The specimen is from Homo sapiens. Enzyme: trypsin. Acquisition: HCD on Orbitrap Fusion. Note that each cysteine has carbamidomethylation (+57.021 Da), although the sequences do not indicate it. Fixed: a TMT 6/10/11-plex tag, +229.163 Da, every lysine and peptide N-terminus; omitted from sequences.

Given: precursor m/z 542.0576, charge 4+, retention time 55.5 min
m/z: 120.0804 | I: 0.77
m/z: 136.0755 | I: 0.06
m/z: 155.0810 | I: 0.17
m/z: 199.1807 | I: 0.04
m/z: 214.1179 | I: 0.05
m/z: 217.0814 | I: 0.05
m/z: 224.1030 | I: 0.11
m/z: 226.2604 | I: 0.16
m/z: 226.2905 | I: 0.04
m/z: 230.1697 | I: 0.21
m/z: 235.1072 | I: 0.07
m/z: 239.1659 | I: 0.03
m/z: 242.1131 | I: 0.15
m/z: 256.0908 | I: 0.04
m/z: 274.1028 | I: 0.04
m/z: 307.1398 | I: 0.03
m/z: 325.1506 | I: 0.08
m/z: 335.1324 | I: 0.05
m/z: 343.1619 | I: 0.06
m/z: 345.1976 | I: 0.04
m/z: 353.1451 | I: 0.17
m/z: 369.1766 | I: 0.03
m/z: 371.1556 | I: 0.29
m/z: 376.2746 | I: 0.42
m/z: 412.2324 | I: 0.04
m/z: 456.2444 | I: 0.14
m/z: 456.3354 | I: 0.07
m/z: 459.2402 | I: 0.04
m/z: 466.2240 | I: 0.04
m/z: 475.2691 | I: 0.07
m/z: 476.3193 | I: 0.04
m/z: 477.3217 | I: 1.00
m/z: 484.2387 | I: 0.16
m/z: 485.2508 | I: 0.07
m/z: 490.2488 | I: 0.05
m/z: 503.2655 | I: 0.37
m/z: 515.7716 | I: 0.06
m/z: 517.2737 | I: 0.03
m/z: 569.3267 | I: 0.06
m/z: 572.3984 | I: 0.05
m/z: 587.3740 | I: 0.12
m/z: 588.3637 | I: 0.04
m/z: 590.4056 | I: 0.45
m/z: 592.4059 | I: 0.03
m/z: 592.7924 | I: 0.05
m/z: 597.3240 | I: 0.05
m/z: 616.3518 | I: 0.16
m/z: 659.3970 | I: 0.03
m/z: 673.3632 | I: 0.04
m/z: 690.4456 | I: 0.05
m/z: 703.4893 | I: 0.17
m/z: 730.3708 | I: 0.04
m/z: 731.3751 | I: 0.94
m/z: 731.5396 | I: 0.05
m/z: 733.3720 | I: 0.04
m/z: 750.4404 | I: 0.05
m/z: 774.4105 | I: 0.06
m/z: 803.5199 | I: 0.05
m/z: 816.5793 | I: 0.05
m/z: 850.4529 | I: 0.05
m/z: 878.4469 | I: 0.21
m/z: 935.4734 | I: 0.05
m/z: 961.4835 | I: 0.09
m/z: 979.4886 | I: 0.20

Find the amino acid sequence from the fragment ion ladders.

From precursor m/z 542.0576 and charge 4+, the neutral mass comes to 2164.201 Da.

y series (read from the C-terminus; start 19.018, water plus a proton):
y1 376.2746: +357.2568 = K(+229.16)
y2 477.3217: +101.0471 = T
y3 590.4056: +113.0839 = L/I
y4 703.4893: +113.0837 = L/I
y5 816.5793: +113.0900 = L/I
Going from the last y ion to the whole peptide (MH+): 1348.63 = an open gap

With a proton (1.007) as the starting point, the b ladder from the N-terminus reads:
b1 345.1976: +344.1903 = D with the terminal +229.16
b3 503.2655: +158.0679 = a gap, perhaps A + S, or G + T
b4 616.3518: +113.0863 = L/I
b5 731.3751: +115.0233 = D
b6 878.4469: +147.0718 = F
b7 979.4886: +101.0417 = T

Joining the ladders at b 979.4886 and y 816.5793: 370.15 = an open gap

Reading, N- to C-terminus: D[158.0679 Da]LDFT[370.15 Da]LLLTK (unresolved stretches are given as masses). L is written for L/I.

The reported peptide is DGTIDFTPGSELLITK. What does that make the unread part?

158.0679: GT, 158.069 by calculation
370.15: PGSE, 370.149 by calculation
The peptide's calculated mass is 2164.203 Da.

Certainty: very high
Peak annotations: 120.0804 -> imm(F); 155.0810 -> int PG; 217.0814 -> int SE; 224.1030 -> int PGS-H2O; 230.1697 -> tag ion; 239.1659 -> y2++; 242.1131 -> int PGS; 256.0908 -> int GSE-H2O; 274.1028 -> int GSE; 343.1619 -> int TPGS; 345.1976 -> b1+; 371.1556 -> int PGSE; 376.2746 -> y1+; 475.2691 -> a3+; 477.3217 -> y2+; 484.2387 -> int PGSEL; 485.2508 -> b3-H2O+; 503.2655 -> b3+; 572.3984 -> y3-H2O+; 590.4056 -> y3+; 597.3240 -> int PGSELL; 616.3518 -> b4+; 703.4893 -> y4+; 731.3751 -> b5+; 816.5793 -> y5+; 850.4529 -> a6+; 878.4469 -> b6+; 961.4835 -> b7-H2O+; 979.4886 -> b7+